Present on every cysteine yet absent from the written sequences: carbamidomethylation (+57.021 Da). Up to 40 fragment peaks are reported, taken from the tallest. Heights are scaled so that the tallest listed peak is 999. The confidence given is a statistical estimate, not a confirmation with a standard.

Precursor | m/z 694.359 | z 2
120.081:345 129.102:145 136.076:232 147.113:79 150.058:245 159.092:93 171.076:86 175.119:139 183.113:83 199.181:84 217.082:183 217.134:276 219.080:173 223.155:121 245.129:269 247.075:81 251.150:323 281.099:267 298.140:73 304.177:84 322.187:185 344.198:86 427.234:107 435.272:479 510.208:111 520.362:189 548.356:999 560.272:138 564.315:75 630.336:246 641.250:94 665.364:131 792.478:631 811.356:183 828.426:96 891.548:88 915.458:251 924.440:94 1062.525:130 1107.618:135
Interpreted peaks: 120.08: imm F | 150.06: y1 | 217.08: internal-TD | 217.13: internal-PF-CO | 219.08: internal-DM-CO | 223.16: a2 | 245.13: internal-PF | 247.08: internal-DM | 251.15: b2 | 281.10: y2 | 304.18: b3-H2O | 322.19: b3 | 344.20: internal-PFV | 435.27: b4 | 520.36: a5 | 548.36: b5 | 560.27: internal-PFVTD | 792.48: b7 | 891.55: b8 | 1107.62: b10
Top candidate: HLALLPFVTDMM
Estimated confidence: confident
Modifications: none | Chemical formula: C64H102N14O16S2 | Monoisotopic mass: 1386.7040 Da | Share of listed intensity explained: 68% | Bonds covered: 8 of 11 | Precursor neutral mass: 1386.703 Da

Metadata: The digestion used trypsin. Fragment spectra were generated by HCD and measured on Q Exactive HF.